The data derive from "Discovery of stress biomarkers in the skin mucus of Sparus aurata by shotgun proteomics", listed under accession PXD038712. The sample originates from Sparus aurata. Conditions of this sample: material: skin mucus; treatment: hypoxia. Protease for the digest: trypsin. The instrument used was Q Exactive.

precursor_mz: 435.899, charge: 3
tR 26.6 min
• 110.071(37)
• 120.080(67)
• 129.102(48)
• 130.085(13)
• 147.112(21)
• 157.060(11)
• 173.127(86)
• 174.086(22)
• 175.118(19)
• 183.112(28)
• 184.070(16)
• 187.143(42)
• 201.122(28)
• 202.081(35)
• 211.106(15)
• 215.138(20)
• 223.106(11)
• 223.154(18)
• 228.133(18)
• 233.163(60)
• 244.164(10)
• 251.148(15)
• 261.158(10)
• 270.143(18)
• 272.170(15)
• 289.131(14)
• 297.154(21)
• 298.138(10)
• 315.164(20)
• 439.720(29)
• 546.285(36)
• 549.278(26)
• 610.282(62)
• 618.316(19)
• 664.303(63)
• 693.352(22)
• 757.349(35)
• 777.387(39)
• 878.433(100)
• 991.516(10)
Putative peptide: INSITIDNC(cam)KK, probability 0.99
PTMs: carbamidomethylation on C9
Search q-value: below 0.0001
From protein: Adenylyl cyclase-associated protein (CAP1, A0A671U7N5)
Peak identities: 147.11 [y(1) +K], 549.28 [y(4) +NC(cam)K], 664.30 [y(5) +D], 777.39 [y(6) +I], 878.43 [y(7) +T], 439.72 [y(7)++], 991.52 [y(8) +I], 228.13 [b(2) +IN], 315.16 [b(3) +S], 129.10 [y(1)-H2O], 130.09 [y(1)-NH3], 211.11 [b(2)-NH3], 297.15 [b(3)-H2O], 298.14 [b(3)-NH3]